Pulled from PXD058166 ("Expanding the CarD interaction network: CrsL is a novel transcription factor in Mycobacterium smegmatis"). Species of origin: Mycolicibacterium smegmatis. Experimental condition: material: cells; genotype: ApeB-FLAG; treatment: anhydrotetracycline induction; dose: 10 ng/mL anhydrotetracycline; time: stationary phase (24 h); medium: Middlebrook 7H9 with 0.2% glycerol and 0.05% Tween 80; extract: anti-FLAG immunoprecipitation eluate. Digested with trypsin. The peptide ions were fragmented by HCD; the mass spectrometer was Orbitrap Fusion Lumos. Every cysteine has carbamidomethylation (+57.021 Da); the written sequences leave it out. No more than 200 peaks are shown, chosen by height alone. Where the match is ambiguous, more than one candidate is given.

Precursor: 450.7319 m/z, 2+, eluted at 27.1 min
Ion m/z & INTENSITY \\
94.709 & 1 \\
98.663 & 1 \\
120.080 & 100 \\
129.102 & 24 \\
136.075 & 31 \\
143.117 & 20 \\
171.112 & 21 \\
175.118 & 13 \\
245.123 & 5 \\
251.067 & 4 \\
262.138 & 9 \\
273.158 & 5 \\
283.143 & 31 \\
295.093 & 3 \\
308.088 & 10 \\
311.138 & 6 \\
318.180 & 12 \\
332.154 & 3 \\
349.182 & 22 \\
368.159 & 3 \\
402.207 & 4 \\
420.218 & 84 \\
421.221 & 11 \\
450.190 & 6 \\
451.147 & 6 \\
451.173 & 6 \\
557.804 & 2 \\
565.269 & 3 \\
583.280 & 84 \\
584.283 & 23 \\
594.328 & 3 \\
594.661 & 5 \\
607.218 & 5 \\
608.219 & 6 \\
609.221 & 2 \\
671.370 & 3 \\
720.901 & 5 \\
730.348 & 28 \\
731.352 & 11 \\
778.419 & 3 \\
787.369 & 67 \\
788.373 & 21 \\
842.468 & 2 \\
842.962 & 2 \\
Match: LGFYASSR
Confidence: 99%
Mods: none | Molecular formula: C41H61N11O12 | Bonds covered: 6 of 7 | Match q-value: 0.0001 | Observed mass: 899.449 Da | Stretches of unproven order: none
Ions assigned: {"175.118": "y1", "349.182": "y3", "420.218": "y4", "583.280": "y5", "730.348": "y6", "787.369": "y7", "171.112": "b2", "318.180": "b3", "245.123": "y2-NH3", "332.154": "y3-NH3", "402.207": "y4-H2O", "565.269": "y5-H2O", "143.117": "a2", "283.143": "internal FY-CO", "311.138": "internal FY", "368.159": "internal GFY", "120.080": "imm(F)", "136.075": "imm(Y)", "421.221": "y4 isotope", "584.283": "y5 isotope", "731.352": "y6 isotope", "788.373": "y7 isotope"}